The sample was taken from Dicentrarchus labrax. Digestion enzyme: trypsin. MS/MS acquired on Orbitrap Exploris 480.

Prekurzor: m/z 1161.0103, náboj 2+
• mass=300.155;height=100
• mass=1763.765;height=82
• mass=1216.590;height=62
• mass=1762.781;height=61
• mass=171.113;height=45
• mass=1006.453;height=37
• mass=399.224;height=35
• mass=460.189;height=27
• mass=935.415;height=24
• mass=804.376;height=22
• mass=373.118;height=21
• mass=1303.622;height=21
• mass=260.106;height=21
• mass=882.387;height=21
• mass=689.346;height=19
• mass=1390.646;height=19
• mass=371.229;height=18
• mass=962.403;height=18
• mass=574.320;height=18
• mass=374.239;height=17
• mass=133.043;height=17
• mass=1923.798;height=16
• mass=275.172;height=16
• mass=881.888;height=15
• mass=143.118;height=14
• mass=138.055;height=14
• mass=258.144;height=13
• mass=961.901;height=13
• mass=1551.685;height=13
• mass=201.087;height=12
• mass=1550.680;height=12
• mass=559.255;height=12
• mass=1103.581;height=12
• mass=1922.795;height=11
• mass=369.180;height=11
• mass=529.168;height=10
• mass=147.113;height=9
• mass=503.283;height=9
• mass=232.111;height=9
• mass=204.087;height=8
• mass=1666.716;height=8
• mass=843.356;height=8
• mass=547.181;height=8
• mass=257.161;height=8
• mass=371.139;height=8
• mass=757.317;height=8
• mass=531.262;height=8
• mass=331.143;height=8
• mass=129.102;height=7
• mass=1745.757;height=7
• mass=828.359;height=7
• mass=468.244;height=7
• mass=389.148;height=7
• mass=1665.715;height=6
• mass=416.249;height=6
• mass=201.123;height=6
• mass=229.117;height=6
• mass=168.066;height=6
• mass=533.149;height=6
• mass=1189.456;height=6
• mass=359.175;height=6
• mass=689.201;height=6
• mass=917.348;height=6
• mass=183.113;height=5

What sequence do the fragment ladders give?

From precursor m/z 1161.0103 and charge 2+, the neutral mass comes to 2320.006 Da.

For the y series, read from the C-terminus and start from water plus a proton (19.018):
y1 147.113: +128.095 = K
y2 275.172: +128.059 = Q
y3 374.239: +99.067 = V
y4 503.283: +129.044 = E
y5 574.320: +71.037 = A
y6 689.346: +115.026 = possibly D
y7 804.376: +115.030 = D
y8 935.415: +131.039 = M
y9 1006.453: +71.038 = A
y11 1216.590: +210.137 = a gap, perhaps L/I + P
y12 1303.622: +87.032 = S
y13 1390.646: +87.024 = S
y14 1550.680: +160.034 = C(+57.02)
y15 1665.715: +115.035 = D
y17 1922.795: +257.080 = a gap, perhaps C(+57.02) + P
What is left from the last y ion to MH+: 398.22 = a gap that this step does not resolve

The b series goes from the N-terminus, and its starting value is a proton (1.007):
b2 171.113: +170.106 = a gap, perhaps A + V, or G + L/I
b3 300.155: +129.042 = E
b4 399.224: +99.069 = V
b5 559.255: +160.031 = C(+57.02)

Across the two ladders, b 559.255 to the complement of y 1665.715: 97.05 = P

The steps fix {170.106}EVC[+57.0215]PDC[+57.0215]SS{210.137}AMD{115.026}AEVQK, where a mass stands for residues that they leave open.

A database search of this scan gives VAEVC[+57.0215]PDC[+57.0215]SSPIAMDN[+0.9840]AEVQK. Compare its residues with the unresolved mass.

170.106 = VA (calculated 170.106)
210.137 = PI (calculated 210.137)
115.026 = N[+0.9840] (calculated 115.027)
Calculated mass 2320.002 Da; observed 2320.006 Da.

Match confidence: high
Peak annotations:
147.113  y1
275.172  y2
374.239  y3
503.283  y4
574.320  y5
689.346  y6
804.376  y7
935.415  y8
1006.453  y9
1216.590  y11
1303.622  y12
1390.646  y13
1550.680  y14
1665.715  y15
881.888  y16^2
1922.795  y17
961.901  y17^2
171.113  b2
300.155  b3
399.224  b4
559.255  b5
129.102  y1-H2O
257.161  y2-H2O
258.144  y2-NH3
143.118  a2
371.229  a4
531.262  a5
201.087  int(AE)
201.123  int(EV-CO)
229.117  int(EV)
232.111  int(VC[+57.0215]-CO)
260.106  int(VC[+57.0215])
371.139  int(EVC[+57.0215]-H2O)
373.118  int(C[+57.0215]PD)
389.148  int(EVC[+57.0215])
460.189  int(AEVC[+57.0215])
533.149  int(C[+57.0215]PDC[+57.0215])
547.181  int(PDC[+57.0215]SS)
133.043  imm. C(cam)
882.387  y16^2 iso1
962.403  y17^2 iso1
1551.685  y14 iso1
1666.716  y15 iso1
1923.798  y17 iso1